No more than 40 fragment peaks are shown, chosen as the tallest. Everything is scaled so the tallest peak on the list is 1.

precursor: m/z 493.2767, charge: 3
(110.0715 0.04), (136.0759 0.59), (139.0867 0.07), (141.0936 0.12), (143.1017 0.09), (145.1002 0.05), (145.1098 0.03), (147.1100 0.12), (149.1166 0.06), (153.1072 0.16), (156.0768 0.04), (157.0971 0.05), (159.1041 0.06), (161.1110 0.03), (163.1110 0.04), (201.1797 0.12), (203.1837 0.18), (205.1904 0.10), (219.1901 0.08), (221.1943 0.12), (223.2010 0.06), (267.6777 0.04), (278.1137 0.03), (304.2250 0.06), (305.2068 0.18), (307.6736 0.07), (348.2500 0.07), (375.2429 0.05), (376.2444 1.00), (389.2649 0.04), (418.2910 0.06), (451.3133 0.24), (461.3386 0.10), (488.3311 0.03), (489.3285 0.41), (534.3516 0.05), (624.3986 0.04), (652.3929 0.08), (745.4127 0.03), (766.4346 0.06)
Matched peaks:
136.0759,Y immonium
305.2068,intact tag
348.2500,a1
376.2444,b1
451.3133,y1
461.3386,a2
489.3285,b2
534.3516,y2-CH4SO
624.3986,a3
652.3929,b3
766.4346,b4
Best hit: [iTRAQ8plex]-AIYNNM[Oxidation]K[iTRAQ8plex] [0.98]
Molecular formula: C51[13C]14H108N16[15N]2O18S
Theoretical neutral mass: 1476.8220 Da
Precursor error: -9.3 ppm
Matched intensity: 58%
Cleavages seen: 5 of 6
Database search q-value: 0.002
Precursor neutral mass: 1476.808 Da

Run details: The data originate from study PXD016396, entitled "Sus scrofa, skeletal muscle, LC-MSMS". The specimen is from Sus scrofa domesticus. Experimental condition: run type: fraction series; strain: Duroc x Landrace x Large White crossbred; material: longissimus dorsi skeletal muscle; multiplexed diets: control (1.31% lysine), lysine deficiency (0.83% lysine), lysine rescue, pooled reference; fraction: 14. Proteins were proteolysed with trypsin. The fragmentation method was HCD, and the measurements were made on Orbitrap Fusion.